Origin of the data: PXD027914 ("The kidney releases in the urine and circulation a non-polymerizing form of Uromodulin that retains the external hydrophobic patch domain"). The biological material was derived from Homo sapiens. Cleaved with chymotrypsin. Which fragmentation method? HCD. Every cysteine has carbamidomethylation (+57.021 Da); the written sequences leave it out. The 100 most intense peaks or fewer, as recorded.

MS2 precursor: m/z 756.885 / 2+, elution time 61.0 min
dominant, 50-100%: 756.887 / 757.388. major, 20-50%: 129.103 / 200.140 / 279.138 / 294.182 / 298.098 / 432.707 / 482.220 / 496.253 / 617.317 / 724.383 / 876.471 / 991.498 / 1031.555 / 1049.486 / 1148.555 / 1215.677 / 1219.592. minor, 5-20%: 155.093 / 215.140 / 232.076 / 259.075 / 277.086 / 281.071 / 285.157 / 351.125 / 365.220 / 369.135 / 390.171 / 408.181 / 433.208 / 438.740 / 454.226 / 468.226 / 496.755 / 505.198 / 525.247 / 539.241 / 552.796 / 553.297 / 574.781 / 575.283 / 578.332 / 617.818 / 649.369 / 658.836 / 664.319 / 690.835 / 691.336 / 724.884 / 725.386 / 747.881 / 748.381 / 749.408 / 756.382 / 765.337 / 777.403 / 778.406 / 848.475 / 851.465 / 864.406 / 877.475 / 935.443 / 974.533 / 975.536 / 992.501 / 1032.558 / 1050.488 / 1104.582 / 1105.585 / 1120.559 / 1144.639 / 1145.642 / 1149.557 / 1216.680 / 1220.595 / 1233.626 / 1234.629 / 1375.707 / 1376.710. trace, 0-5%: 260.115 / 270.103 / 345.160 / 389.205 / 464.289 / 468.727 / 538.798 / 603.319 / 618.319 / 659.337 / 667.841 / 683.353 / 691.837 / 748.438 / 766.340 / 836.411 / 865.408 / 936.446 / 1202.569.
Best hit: HCALGPEVANVAKF (secure)
Cleavages seen: 11 of 13
Protein: Polymeric immunoglobulin receptor (PIGR, P01833)
Species: Homo sapiens
Stretches of unproven order: P6-E7, K13-F14
Assigned peaks:
200.140  internal AK
232.076  internal CA
270.103  a2
285.157  internal VAN
294.182  y2
298.098  b2
345.160  internal CAL
351.125  b3-H2O
365.220  y3
369.135  b3
432.707  b8²⁺
433.208  b8²⁺+i
454.226  a4
464.289  y4
468.226  b9²⁺
468.727  b9²⁺+i
482.220  b4
525.247  b10²⁺
539.241  b5
574.781  b11²⁺
575.283  b11²⁺+i
578.332  y5
649.369  y6
747.881  prec-H2O²⁺
748.381  prec-H2O²⁺+i
748.438  y7
756.887  prec²⁺
757.388  prec²⁺+i
765.337  b7
766.340  b7+i
836.411  a8
864.406  b8
865.408  b8+i
935.443  b9
936.446  b9+i
974.533  y9
975.536  y9+i
1031.555  y10
1032.558  y10+i
1049.486  b10
1050.488  b10+i
1120.559  a11
1144.639  y11
1145.642  y11+i
1148.555  b11
1149.557  b11+i
1202.569  b12-NH3
1215.677  y12
1216.680  y12+i
1219.592  b12
1220.595  b12+i
1375.707  y13
1376.710  y13+i